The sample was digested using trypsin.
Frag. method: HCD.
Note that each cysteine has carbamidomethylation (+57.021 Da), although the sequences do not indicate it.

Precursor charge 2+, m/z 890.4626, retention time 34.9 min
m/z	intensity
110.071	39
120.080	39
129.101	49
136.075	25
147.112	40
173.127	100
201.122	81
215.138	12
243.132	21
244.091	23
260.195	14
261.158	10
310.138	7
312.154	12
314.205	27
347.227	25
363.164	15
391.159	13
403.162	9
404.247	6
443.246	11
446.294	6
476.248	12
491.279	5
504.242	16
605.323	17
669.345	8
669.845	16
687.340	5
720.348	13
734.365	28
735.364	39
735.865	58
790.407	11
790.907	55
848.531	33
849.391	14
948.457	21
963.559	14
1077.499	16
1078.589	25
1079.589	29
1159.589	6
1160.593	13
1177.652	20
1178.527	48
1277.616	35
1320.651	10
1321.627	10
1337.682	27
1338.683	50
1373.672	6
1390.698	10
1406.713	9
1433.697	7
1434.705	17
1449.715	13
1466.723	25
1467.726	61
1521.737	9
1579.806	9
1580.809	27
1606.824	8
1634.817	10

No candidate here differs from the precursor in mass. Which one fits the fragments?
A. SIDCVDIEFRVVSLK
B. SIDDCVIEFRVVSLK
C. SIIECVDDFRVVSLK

Candidate C: SIIECVDDFRVVSLK. Compare the matched b and y ions: 9 for A, 9 for B and 17 for C.

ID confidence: firm
Peak assignments:
mz,ion
120.080,imm(F)
129.101,y1-H2O
147.112,y1
173.127,a2
201.122,b2
260.195,y2
314.205,b3
347.227,y3
403.162,int. IEC
443.246,b4
446.294,y4
669.345,y11++
790.407,y13++
848.531,y7
963.559,y8
1078.589,y9
1079.589,y9 isotope
1177.652,y10
1320.651,y11-NH3
1337.682,y11
1433.697,b12
1466.723,y12
1579.806,y13